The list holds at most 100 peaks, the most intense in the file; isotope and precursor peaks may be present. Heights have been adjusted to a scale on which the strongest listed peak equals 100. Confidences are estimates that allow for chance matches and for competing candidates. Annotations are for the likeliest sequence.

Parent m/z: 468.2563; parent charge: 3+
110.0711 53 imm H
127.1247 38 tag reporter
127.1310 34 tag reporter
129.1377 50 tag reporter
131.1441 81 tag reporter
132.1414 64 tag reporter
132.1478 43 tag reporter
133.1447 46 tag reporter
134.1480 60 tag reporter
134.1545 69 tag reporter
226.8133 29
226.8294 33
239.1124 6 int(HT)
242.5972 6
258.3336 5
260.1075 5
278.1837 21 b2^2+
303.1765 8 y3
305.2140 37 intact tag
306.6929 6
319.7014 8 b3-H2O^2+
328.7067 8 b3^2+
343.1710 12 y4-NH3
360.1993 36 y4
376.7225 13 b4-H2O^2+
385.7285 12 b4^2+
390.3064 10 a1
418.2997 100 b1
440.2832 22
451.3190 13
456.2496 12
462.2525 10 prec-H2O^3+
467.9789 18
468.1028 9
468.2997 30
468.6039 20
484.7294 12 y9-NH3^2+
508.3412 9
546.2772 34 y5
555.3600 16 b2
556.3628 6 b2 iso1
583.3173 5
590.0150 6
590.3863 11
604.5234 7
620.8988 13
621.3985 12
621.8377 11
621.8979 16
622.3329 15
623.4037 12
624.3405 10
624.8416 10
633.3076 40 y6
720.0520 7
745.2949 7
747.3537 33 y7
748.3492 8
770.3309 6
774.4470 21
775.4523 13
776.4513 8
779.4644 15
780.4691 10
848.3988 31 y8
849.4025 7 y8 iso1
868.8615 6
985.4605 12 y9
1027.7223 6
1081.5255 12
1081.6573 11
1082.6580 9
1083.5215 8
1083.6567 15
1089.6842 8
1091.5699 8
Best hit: (+304.21)-IHTNSWGGAR, 65% or (+304.21)-LHTNSWGGAR, 35%
The I/L forms fit the peaks equally well.

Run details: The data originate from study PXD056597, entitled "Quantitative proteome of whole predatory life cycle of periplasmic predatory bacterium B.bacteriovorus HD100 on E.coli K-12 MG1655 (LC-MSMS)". Sampled organism(s): Bdellovibrio bacteriovorus HD100. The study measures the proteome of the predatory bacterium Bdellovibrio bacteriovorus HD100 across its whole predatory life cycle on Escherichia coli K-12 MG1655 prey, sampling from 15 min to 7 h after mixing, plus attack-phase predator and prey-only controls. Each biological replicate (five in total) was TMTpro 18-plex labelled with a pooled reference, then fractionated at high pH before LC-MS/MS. Recorded for this sample: strain: HD100 and K-12 MG1655; material: cell pellet; genotype: wild type; medium: Ca/HEPES buffer. The proteins had been digested by trypsin. Analysis was carried out on Orbitrap Fusion Lumos.